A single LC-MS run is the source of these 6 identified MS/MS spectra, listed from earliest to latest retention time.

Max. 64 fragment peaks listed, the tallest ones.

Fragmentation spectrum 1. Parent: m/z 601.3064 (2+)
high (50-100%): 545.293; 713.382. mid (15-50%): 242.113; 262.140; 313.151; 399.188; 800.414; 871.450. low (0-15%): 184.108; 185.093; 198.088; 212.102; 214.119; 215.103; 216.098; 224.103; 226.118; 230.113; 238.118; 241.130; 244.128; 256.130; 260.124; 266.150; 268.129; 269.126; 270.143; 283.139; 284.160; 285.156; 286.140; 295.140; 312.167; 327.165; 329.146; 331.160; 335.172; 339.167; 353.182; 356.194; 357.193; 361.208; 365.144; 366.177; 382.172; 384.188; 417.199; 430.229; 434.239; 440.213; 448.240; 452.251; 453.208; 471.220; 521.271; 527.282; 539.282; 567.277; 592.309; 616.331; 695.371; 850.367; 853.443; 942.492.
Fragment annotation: 262.140: y2 +DK, 361.208: y3 +V, 448.240: y4 +S, 545.293: y5 +P, 616.331: y6 +A, 713.382: y7 +P, 357.193: y7(2+), 800.414: y8 +S, 871.450: y9 +A, 942.492: y10 +A, 260.124: b3 +TGT, 331.160: b4 +A, 244.128: y2-H2O, 430.229: y4-H2O, 527.282: y5-H2O, 695.371: y7-H2O, 853.443: y9-H2O, 242.113: b3-H2O, 313.151: b4-H2O, 384.188: b5-H2O, 471.220: b6-H2O, 185.093: internal SP, 212.102: internal GTA-H2O, 215.103: internal VD, 230.113: internal GTA, 238.118: internal ASP-H2O, 256.130: internal ASP, 266.150: internal PAP, 284.160: internal PSV, 327.165: internal AASP, 353.182: internal SPAP, 399.188: internal PSVD, 452.251: internal PAPSV, 567.277: internal PAPSVD
Interpretation: TGTAASPAPSVDK 0.99

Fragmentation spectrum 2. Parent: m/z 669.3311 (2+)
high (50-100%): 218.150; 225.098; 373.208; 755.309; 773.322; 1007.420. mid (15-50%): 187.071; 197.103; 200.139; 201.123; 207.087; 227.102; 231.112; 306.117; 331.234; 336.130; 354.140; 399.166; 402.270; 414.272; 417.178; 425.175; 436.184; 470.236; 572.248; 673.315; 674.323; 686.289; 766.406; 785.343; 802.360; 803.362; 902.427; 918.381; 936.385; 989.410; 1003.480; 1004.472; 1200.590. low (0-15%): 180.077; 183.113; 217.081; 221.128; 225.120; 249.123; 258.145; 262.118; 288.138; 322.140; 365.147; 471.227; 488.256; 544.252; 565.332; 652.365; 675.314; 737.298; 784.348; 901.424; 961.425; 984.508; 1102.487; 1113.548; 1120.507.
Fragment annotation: 218.150: y2 +AK, 331.234: y3 +L, 402.270: y4 +A, 565.332: y5 +Y, 652.365: y6 +S, 766.406: y7 +N, 984.508: y9 +AF, 1113.548: y10 +E, 1200.590: y11 +S, 225.098: b2 +HS, 354.140: b3 +E, 425.175: b4 +A, 572.248: b5 +F, 686.289: b6 +N, 773.322: b7 +S, 936.385: b8 +Y, 1007.420: b9 +A, 1120.507: b10 +L, 200.139: y2-H2O, 201.123: y2-NH3, 207.087: b2-H2O, 336.130: b3-H2O, 755.309: b7-H2O, 918.381: b8-H2O, 989.410: b9-H2O, 1102.487: b10-H2O, 197.103: a2, 544.252: a5, 217.081: internal SE, 262.118: internal FN, 322.140: internal SYA, 365.147: internal NSY, 436.184: internal NSYA
Interpretation: HSEAFNSYALAK 0.99
Apparently also in the isolation window: EGFTVEGENPEK, charge 2, m/z 668.31; its peaks: 187.071: b2, 373.208: y3, 673.315: y6, 802.360: y7, 901.424: y8

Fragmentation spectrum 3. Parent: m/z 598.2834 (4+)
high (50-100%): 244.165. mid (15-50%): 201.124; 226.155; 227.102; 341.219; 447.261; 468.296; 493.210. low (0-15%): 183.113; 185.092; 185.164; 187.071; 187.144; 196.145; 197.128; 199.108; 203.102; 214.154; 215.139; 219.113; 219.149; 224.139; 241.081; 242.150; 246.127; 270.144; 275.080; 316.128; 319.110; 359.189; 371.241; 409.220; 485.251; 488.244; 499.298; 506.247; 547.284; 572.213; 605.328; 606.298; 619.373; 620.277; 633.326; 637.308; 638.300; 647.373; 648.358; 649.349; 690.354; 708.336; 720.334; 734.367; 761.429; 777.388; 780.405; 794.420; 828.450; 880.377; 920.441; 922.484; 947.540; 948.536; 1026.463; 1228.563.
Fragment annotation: 244.165: y2 +PK, 359.189: y3 +D, 605.328: y5 +VF, 734.367: y6 +E, 920.441: y8 +GE, 203.102: b2 +TT, 794.420: b8, 1228.563: b12, 226.155: y2-H2O, 488.244: y4-H2O, 185.092: b2-H2O, 777.388: b8-NH3
Interpretation: TTGAQVVHTMSDLEGEEVFDPK 0.90

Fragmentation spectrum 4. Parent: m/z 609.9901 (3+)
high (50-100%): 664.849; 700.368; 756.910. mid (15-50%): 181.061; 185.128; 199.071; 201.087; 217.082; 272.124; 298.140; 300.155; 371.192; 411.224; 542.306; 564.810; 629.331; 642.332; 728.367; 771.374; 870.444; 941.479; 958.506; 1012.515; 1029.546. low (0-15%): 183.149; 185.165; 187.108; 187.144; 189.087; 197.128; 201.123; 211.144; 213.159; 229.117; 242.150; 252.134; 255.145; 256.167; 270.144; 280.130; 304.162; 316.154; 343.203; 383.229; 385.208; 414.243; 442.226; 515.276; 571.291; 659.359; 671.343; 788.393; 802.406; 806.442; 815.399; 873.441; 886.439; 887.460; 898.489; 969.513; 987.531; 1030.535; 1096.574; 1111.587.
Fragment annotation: 304.162: y2 +ER, 659.359: y5 +AQR, 958.506: y8 +AVE, 1029.546: y9 +A, 515.276: y9(2+), 564.810: y10(2+) +V, 629.331: y11(2+) +E, 664.849: y12(2+) +A, 700.368: y13(2+) +A, 756.910: y14(2+) +L, 806.442: y15(2+) +V, 217.082: b2 +ES, 316.154: b3 +V, 571.291: y4-NH3, 642.332: y5-NH3, 771.374: y6-NH3, 1012.515: y9-NH3, 1111.587: y10-NH3, 199.071: b2-H2O, 298.140: b3-H2O, 411.224: b4-H2O, 189.087: a2, 185.128: internal LA, 185.165: internal VL-CO, 187.108: internal SV, 201.087: internal AE, 201.123: internal EV-CO, 213.159: internal VL, 229.117: internal EV, 242.150: internal VAA, 256.167: internal LAA, 272.124: internal AAE, 300.155: internal AEV, 371.192: internal AAEV, 385.208: internal LAAE
Interpretation: ESVLAAEVAAVEAQRER 0.99

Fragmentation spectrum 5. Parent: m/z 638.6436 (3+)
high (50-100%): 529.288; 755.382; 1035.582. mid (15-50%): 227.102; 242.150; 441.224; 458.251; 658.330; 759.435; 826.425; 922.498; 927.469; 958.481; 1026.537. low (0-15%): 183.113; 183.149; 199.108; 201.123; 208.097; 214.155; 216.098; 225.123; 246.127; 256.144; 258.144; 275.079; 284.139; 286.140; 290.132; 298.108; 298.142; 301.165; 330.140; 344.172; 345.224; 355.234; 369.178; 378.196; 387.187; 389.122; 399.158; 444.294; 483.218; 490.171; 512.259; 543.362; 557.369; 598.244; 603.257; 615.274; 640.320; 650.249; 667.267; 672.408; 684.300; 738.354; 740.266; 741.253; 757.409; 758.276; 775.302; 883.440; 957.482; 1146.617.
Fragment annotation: 458.251: y3 +PWR, 529.288: y4 +A, 658.330: y5 +E, 755.382: y6 +P, 378.196: y6(2+), 826.425: y7 +A, 927.469: y8 +T, 1026.537: y9 +V, 286.140: b3 +DGL, 387.187: b4 +T, 615.274: b6 +NN, 775.302: b7 +C(cam), 344.172: y2-NH3, 441.224: y3-NH3, 512.259: y4-NH3, 640.320: y5-H2O, 738.354: y6-NH3, 369.178: b4-H2O, 483.218: b5-H2O, 598.244: b6-NH3, 758.276: b7-NH3, 258.144: a3, 183.113: internal VT-H2O, 199.108: internal PE-CO, 201.123: internal VT, 216.098: internal TN, 227.102: internal PE, 256.144: internal PW-CO, 275.079: internal NC(cam), 284.139: internal PW, 298.142: internal APE, 330.140: internal TNN, 389.122: internal NNC(cam), 490.171: internal TNNC(cam)
Interpretation: DGLTNNC(cam)IVTAPEAPWR 0.99
Apparently also in the isolation window: LQLYSEVVGLR, charge 2, m/z 638.87; its peaks: 242.150: b2, 345.224: y3, 355.234: b3, 444.294: y4, 543.362: y5, 672.408: y6, 759.435: y7, 922.498: y8, 1035.582: y9

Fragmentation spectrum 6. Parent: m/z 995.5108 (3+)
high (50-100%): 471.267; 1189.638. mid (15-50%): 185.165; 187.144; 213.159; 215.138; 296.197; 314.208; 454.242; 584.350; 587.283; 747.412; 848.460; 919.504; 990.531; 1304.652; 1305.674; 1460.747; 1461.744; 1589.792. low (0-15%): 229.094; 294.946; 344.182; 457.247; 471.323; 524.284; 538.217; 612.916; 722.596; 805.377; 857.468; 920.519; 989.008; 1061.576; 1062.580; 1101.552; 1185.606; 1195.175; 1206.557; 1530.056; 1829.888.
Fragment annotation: 471.267: y4, 584.350: y5 +I, 747.412: y6 +Y, 848.460: y7 +T, 919.504: y8 +A, 990.531: y9 +A, 1061.576: y10 +A, 1189.638: y12 +GA, 1304.652: y13 +D, 1460.747: y15 +GV, 1589.792: y16 +E, 213.159: b2 +VL, 314.208: b3 +T, 454.242: y4-NH3, 296.197: b3-H2O, 185.165: a2, 187.144: internal LT-CO, 215.138: internal LT, 229.094: internal NN, 344.182: internal TLE, 1062.580: y10 iso1, 1461.744: y15 iso1
Interpretation: VLTLENNPLYTHEGVDGAAAATYIPAQR 0.90

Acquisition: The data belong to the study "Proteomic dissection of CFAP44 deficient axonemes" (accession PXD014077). Species of origin: Leishmania mexicana MHOM/GT/2001/U1103. The sample: strain: MHOM/GT/2001/U1103 Cas9 T7; material: flagellar skeletons (axonemes) of promastigotes; genotype: parental (Cas9 T7); extract: detergent- and salt-insoluble flagellar skeleton fraction. For digestion, trypsin was used. Instrument: Q Exactive (fragmentation by HCD).